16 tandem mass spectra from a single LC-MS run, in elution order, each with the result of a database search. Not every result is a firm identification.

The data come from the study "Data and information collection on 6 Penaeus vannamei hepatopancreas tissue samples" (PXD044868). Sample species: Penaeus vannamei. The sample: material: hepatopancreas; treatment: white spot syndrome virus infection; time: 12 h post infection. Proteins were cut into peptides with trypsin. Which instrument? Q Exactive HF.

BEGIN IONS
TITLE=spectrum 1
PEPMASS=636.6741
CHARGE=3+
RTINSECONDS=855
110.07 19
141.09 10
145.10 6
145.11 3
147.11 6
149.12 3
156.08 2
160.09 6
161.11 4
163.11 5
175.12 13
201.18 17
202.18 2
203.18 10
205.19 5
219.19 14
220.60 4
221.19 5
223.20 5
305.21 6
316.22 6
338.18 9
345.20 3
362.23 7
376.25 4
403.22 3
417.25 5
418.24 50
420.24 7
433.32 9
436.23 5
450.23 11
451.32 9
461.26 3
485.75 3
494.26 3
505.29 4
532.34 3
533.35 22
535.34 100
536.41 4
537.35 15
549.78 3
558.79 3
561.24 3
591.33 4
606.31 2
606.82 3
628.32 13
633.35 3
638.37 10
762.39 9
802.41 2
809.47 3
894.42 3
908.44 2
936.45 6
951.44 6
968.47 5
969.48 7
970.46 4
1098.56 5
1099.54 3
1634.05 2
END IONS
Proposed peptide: [+304.2054]-AEQEHAQTQEK[+304.2054] isolated at M+1 [fairly high]
Peak labels:
110.07  imm. H
376.25  b1
450.23  b5++
451.32  y1
485.75  b6++
505.29  b2
549.78  b7++
633.35  b3
762.39  b4
809.47  y4
1098.56  b7

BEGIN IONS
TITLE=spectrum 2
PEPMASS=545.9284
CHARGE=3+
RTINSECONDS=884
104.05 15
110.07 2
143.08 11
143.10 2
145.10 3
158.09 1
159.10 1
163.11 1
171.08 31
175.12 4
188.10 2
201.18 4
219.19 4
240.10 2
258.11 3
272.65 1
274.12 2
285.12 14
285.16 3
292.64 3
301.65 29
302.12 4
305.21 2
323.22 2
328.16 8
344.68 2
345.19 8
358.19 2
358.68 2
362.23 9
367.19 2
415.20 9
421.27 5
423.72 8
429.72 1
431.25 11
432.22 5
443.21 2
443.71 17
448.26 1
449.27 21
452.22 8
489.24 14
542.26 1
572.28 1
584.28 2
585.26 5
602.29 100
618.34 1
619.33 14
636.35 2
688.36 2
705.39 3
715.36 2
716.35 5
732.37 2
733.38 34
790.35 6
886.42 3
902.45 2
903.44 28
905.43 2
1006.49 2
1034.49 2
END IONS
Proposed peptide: [+304.2054]-GSP[+15.9949]GNP[+15.9949]GMP[+15.9949]GSP[+15.9949]GR [medium]
Peak labels:
104.05  imm. M
143.08  int(P[+15.9949]G-CO)
158.09  y1-NH3
171.08  int(P[+15.9949]G)
175.12  y1
240.10  int(SP[+15.9949]G-H2O)
258.11  int(SP[+15.9949]G)
285.12  int(P[+15.9949]GN)
292.64  y6-H2O++
301.65  y6++
302.12  int(P[+15.9949]GM)
305.21  whole tag
328.16  y3-NH3
345.19  y3
362.23  b1
421.27  a2
431.25  b2-H2O
432.22  y4
449.27  b2
489.24  y5
584.28  y6-H2O
585.26  y6-NH3
602.29  y6
619.33  b4
715.36  b5-H2O
716.35  b5-NH3
733.38  b5
790.35  y8
886.42  b7-NH3
903.44  b7
1006.49  a8
1034.49  b8

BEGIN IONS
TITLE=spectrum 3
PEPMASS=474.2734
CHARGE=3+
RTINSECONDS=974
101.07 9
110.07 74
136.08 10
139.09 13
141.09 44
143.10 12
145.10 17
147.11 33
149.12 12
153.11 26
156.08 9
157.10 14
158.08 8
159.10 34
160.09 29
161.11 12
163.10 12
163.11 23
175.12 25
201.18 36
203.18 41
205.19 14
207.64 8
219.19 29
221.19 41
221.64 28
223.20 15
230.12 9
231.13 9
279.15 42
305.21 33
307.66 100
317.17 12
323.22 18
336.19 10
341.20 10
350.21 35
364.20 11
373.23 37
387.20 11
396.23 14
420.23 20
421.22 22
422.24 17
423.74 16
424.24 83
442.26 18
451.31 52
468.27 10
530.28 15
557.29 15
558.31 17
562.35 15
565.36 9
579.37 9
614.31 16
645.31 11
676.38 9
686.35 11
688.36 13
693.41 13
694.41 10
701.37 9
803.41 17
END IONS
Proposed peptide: [+304.2054]-HDGLNQK[+304.2054] isolated at M+1 [high]
Peak labels:
101.07  imm. Q
110.07  imm. H
221.64  b1++
279.15  b2++
305.21  whole tag
307.66  b3++
364.20  b4++
421.22  b5++
442.26  b1
451.31  y1
468.27  precursor-NH3+++
557.29  b2
562.35  y2-NH3
579.37  y2
614.31  b3
676.38  y3-NH3
693.41  y3

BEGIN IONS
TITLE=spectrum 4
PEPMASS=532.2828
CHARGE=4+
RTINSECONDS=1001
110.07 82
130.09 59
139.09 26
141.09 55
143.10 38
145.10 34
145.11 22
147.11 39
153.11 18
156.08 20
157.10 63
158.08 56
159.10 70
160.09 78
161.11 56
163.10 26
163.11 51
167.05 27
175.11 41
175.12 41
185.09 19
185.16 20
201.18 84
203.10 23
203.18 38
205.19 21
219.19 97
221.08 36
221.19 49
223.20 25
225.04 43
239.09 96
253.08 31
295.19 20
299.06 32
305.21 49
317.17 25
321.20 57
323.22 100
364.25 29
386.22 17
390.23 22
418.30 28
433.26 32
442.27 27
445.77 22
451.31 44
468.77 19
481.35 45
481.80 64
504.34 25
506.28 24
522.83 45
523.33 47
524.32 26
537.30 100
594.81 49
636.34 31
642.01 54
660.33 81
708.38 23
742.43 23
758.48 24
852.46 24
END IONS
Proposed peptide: [+304.2054]-TTSGGVMDHEEAK[+304.2054]R [medium]
Peak labels:
110.07  imm. H
175.12  y1
305.21  whole tag
468.77  y5++
537.30  y6++
594.81  y7++
660.33  y8++
708.38  b5

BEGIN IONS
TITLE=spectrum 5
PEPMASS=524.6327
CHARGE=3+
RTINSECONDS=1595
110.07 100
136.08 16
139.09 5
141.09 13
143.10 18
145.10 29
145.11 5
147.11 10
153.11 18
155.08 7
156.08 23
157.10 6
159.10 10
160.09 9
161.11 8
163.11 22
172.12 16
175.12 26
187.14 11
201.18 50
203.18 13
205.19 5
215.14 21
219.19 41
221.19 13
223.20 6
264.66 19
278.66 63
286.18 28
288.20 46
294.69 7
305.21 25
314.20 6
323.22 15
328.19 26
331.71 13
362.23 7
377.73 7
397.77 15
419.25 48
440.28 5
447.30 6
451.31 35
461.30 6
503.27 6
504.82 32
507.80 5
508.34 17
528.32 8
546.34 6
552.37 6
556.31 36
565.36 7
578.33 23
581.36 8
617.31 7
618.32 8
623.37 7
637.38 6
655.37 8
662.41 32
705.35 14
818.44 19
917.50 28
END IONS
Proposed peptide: [+304.2054]-NHVVISNTDLR [high]
Peak labels:
110.07  imm. H
175.12  y1
278.66  b2++
288.20  y2
305.21  whole tag
328.19  b3++
377.73  b4++
419.25  b1
528.32  a2
556.31  b2
618.32  y5
655.37  b3
705.35  y6
818.44  y7
917.50  y8

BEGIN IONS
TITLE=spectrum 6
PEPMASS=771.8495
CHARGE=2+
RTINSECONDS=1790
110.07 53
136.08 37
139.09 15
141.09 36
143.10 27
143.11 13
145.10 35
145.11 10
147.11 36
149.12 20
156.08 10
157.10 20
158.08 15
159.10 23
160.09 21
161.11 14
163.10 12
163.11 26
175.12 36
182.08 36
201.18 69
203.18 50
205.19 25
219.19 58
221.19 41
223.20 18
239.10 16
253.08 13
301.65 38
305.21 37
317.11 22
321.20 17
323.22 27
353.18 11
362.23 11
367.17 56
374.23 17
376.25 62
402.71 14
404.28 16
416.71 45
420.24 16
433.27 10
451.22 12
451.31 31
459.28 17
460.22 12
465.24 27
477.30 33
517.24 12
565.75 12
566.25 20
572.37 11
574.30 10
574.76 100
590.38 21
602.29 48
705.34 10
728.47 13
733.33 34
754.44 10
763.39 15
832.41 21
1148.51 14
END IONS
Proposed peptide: [+304.2054]-C[+57.0215]HMVSNDVGGY [high]
Peak labels:
110.07  imm. H
136.08  imm. Y
182.08  y1
239.10  y2
305.21  whole tag
317.11  int(SND)
451.22  b5-H2O++
460.22  b5++
465.24  b1
517.24  b6++
565.75  b7-H2O++
566.25  b7-NH3++
574.30  a2
574.76  b7++
602.29  b2
705.34  a3
733.33  b3
832.41  b4
1148.51  b7

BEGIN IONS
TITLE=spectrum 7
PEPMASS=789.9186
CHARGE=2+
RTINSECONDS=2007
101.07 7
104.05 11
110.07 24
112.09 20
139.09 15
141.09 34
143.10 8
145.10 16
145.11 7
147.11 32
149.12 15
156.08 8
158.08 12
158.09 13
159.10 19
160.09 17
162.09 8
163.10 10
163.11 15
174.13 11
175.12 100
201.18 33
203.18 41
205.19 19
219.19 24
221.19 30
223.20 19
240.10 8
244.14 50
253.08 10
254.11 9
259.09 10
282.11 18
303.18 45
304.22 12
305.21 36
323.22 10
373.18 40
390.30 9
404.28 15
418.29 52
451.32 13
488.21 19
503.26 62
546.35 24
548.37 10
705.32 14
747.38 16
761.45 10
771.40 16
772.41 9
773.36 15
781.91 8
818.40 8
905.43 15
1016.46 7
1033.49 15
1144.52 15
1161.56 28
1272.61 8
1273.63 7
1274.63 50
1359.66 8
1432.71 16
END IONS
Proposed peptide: [+304.2054]-LQQSISDAEQR [high]
Peak labels:
101.07  imm. Q
112.09  imm. R-NH3
158.09  y1-NH3
175.12  y1
303.18  y2
390.30  a1
418.29  b1
503.26  y4
546.35  b2
705.32  y6
761.45  b4
818.40  y7
905.43  y8
1016.46  y9-NH3
1033.49  y9
1144.52  y10-NH3
1161.56  y10

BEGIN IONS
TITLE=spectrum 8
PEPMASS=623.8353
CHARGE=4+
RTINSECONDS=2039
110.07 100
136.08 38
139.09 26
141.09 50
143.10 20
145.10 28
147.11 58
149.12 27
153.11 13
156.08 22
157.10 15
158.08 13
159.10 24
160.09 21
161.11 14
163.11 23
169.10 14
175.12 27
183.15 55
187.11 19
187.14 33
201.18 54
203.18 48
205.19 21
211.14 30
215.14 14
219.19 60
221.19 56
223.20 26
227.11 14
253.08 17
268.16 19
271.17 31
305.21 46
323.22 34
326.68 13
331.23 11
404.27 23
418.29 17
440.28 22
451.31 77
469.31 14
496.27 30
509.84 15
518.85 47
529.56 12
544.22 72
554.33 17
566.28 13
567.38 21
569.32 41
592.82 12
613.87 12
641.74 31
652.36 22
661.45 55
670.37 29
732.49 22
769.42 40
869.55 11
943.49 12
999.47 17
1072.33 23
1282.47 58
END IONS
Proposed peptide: [+304.2054]-TYTLGDPN[+0.9840]NNDLHAPIK[+304.2054] [very low] or [+304.2054]-TYTLGDPNNN[+0.9840]DLHAPIK[+304.2054] [very low] or [+304.2054]-TYTLGDPNN[+0.9840]NDLHAPIK[+304.2054] [very low]
Same sequence; the site is what is uncertain.
Peak labels for the first candidate:
110.07  imm. H
136.08  imm. Y
331.23  y3++
451.31  y1
569.32  b2
652.36  b3-H2O
661.45  y3
670.37  b3
732.49  y4
769.42  y11++
869.55  y5

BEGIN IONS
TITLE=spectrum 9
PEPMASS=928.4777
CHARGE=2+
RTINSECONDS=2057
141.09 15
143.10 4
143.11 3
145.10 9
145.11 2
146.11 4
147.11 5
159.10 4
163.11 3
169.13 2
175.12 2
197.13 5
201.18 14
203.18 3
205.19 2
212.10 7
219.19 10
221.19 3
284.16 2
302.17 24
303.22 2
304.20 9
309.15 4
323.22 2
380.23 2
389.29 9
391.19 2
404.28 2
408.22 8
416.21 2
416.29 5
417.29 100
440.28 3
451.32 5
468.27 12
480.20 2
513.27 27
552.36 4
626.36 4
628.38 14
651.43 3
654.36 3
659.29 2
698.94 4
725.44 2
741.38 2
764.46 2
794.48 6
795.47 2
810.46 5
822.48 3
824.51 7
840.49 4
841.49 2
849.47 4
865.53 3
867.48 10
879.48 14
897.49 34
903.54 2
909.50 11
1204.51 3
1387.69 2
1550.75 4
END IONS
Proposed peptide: [+304.2054]-YWSSTC[+57.0215]DVTK[+304.2054] isolated at M+1 [medium]
Peak labels:
440.28  a1
451.32  y1
468.27  b1
552.36  y2
626.36  a2
651.43  y3
654.36  b2
741.38  b3
1204.51  b7
1387.69  y9

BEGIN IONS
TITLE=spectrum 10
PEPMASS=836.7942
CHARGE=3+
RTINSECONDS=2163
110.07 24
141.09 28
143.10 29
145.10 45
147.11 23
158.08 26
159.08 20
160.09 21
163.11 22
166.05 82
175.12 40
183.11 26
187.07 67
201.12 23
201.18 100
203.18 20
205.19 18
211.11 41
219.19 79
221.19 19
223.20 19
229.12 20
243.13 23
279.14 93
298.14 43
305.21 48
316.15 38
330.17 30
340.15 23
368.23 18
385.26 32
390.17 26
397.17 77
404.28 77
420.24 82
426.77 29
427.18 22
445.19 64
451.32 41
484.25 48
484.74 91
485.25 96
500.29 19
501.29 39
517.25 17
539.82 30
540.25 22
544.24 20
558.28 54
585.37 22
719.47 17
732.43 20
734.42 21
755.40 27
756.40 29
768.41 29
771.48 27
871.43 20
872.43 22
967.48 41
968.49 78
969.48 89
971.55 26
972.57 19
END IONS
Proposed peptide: [+304.2054]-DK[+304.2054]PEVENDAESVTVPLR isolated at M+2 [fairly high]
Peak labels:
175.12  y1
368.23  y3-NH3
385.26  y3
420.24  b1
426.77  b2++
539.82  b4++
585.37  y5
768.41  b8++
771.48  y7
971.55  y9

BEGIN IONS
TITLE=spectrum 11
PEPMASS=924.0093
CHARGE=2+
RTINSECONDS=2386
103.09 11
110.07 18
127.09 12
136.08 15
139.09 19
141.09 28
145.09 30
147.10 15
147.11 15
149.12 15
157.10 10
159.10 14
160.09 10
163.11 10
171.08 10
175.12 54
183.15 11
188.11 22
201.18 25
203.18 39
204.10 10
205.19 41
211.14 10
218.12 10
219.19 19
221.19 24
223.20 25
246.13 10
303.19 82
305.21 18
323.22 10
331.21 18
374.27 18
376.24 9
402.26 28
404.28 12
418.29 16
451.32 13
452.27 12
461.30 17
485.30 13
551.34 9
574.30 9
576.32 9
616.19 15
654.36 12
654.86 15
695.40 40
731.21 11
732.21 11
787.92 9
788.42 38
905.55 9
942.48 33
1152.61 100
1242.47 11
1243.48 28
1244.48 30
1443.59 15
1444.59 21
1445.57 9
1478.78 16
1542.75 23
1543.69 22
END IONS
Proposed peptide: FK[+304.2054]DPLPAGAWEGVR [low]
Peak labels:
175.12  y1
331.21  y3
695.40  b3
942.48  y9
1152.61  y11

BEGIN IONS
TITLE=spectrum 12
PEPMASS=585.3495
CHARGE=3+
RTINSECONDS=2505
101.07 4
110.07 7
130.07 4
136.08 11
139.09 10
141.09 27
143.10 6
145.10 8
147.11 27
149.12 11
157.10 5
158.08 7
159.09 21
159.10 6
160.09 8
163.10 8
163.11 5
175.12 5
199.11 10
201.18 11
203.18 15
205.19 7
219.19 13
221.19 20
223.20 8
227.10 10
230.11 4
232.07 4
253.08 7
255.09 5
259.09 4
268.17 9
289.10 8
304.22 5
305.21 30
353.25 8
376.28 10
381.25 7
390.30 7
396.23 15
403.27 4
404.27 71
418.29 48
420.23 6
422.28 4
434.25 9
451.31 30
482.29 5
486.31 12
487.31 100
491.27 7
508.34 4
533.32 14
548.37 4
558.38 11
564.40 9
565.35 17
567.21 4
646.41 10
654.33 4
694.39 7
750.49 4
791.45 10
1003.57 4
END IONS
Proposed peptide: [+304.2054]-EVITQQWIK[+304.2054] isolated at M+1 [low]
Peak labels:
101.07  imm. Q
159.09  imm. W
434.25  b1
451.31  y1
533.32  b2
564.40  y2
646.41  b3
750.49  y3
1003.57  b6

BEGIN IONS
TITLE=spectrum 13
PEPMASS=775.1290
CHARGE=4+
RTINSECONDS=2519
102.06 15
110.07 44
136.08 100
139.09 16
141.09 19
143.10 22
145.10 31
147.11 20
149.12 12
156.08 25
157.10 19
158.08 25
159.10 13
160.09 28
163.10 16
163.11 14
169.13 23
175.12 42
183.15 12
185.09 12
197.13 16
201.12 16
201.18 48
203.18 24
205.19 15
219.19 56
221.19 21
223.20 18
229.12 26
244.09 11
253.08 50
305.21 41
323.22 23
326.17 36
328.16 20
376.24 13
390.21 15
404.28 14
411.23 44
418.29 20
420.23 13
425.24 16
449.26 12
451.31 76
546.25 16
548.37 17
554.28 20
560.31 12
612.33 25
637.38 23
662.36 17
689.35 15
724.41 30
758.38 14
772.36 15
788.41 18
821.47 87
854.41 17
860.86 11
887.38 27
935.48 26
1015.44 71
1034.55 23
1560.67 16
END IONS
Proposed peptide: [+304.2054]-SGYC[+57.0215]DQPFTAEPVEVEYPSGEK[+304.2054] [fairly high]
Peak labels:
102.06  imm. E
136.08  imm. Y
305.21  whole tag
326.17  int(EPV)
411.23  y5++
425.24  int(PVEV)
449.26  b2
451.31  y1
546.25  int(PFTAE)
554.28  int(PVEVE)
612.33  b3
637.38  y3
724.41  y4
772.36  b4
821.47  y5
887.38  b5
1015.44  b6
1560.67  b11

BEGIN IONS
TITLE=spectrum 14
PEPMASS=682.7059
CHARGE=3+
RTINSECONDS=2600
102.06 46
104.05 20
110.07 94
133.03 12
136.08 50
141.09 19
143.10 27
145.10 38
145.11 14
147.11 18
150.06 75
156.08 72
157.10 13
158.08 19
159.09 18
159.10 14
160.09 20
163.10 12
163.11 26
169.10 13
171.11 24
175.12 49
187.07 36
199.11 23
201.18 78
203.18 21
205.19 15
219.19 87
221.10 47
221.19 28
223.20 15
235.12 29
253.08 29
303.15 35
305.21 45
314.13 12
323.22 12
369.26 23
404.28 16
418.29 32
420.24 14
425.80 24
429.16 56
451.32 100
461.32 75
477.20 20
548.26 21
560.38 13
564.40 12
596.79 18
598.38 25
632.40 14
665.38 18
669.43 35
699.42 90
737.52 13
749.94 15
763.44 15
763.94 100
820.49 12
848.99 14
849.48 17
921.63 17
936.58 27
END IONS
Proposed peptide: [+304.2054]-K[+304.2054]LAPTYDELGEAM [high]
Peak labels:
102.06  imm. E
104.05  imm. M
136.08  imm. Y
150.06  y1
221.10  y2
369.26  b1++
425.80  b2++
461.32  b3++
477.20  int(PTYD)
560.38  b5++
699.42  b7++
737.52  b1
763.94  b8++
820.49  b9++
848.99  b10++
921.63  b3

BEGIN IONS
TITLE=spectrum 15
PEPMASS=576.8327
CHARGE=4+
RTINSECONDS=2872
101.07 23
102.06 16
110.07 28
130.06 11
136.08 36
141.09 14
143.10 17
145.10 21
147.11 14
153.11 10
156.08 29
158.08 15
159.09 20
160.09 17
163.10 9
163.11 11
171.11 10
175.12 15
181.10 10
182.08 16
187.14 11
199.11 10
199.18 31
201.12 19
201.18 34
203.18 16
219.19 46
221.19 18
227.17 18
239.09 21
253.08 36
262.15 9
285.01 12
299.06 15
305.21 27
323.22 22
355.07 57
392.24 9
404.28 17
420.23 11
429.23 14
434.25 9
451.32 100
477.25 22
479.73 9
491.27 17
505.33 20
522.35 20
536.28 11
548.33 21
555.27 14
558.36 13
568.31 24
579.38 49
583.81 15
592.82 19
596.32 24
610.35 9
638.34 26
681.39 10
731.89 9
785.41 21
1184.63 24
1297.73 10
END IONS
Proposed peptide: ILQSIRDETQIISDLGAK[+304.2054] [fairly high]
Peak labels:
101.07  imm. Q
102.06  imm. E
199.18  a2
227.17  b2
429.23  int(IISD)
451.32  y1
505.33  y2-NH3
522.35  y2
579.38  y3
583.81  b10-H2O++
592.82  b10++
1184.63  b10

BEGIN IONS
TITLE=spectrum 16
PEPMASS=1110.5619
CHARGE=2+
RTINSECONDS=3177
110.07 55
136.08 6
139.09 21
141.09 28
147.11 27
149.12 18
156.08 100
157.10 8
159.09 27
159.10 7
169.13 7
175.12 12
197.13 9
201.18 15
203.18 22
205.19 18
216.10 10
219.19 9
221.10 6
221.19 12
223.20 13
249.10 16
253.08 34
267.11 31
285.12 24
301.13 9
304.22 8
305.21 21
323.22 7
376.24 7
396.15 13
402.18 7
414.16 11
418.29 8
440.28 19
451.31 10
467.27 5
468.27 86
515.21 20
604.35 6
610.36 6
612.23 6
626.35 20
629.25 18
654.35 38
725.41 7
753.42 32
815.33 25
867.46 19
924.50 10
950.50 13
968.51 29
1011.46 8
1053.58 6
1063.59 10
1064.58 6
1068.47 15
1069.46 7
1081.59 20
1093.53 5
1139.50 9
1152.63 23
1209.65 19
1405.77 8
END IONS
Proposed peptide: [+304.2054]-YWVNTIAGPVWNTEEH [high]
Peak labels:
110.07  imm. H
136.08  imm. Y
156.08  y1
159.09  imm. W
169.13  int(PV-CO)
197.13  int(PV)
216.10  int(NT)
267.11  y2-H2O
285.12  y2
301.13  int(WN)
396.15  y3-H2O
402.18  int(WNT)
414.16  y3
440.28  a1
468.27  b1
515.21  y4
612.23  y5-NH3
626.35  a2
629.25  y5
654.35  b2
725.41  a3
753.42  b3
815.33  y6
867.46  b4
950.50  b5-H2O
968.51  b5
1011.46  y8
1063.59  b6-H2O
1064.58  b6-NH3
1068.47  y9
1081.59  b6
1139.50  y10
1152.63  b7
1209.65  b8
1405.77  b10